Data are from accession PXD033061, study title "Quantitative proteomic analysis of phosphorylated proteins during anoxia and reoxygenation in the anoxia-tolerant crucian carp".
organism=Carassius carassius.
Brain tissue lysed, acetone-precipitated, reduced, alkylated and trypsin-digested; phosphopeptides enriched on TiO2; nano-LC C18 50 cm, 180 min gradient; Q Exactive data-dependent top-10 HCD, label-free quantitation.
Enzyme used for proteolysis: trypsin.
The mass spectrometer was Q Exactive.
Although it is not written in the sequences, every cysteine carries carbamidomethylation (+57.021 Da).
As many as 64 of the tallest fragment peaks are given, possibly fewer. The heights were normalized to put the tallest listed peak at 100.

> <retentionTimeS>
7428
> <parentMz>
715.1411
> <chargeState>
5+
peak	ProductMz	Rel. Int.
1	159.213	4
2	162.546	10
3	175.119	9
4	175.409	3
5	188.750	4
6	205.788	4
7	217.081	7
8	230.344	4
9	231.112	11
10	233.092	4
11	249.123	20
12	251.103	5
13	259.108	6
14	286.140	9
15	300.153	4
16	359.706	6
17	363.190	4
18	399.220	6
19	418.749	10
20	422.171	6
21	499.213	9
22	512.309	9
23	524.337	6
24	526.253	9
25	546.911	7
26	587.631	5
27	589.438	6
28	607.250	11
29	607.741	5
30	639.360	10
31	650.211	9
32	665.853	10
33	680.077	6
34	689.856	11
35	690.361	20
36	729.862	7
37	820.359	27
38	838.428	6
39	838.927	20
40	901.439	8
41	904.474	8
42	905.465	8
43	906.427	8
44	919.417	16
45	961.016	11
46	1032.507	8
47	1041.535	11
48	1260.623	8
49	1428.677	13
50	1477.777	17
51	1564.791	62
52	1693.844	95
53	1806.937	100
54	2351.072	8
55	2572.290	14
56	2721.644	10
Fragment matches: 175.119 -> y1+ | 217.081 -> internal SE | 233.092 -> internal YS-H2O | 249.123 -> a2+ | 251.103 -> internal YS | 259.108 -> b2-H2O+ | 422.171 -> b3-H2O+ | 524.337 -> y4+ | 639.360 -> y5+ | 689.856 -> y11++ | 838.428 -> y14-H2O++ | 838.927 -> y14-NH3++ | 904.474 -> y7+ | 1041.535 -> y8+ | 1477.777 -> y12+ | 1564.791 -> y13+ | 1693.844 -> y14+ | 1806.937 -> y15+ | 2572.290 -> y21+
Assignment: EFYSEADASHCINQILESVSHIHQHDIVHR (prob. 90%)
Modifications: only the fixed ones
Calculated mass: 3570.6699 Da
Precursor mass error: -0.2 ppm
Share of listed intensity explained: 57%
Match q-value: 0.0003
Protein: calcium/calmodulin-dependent protein kinase (LOC113112733, A0A6P6QPR7)
Observed mass: 3570.669 Da
Stretches of unproven order: E1-S9, H10-I15, S20-I22, Q24-H25, I27-H29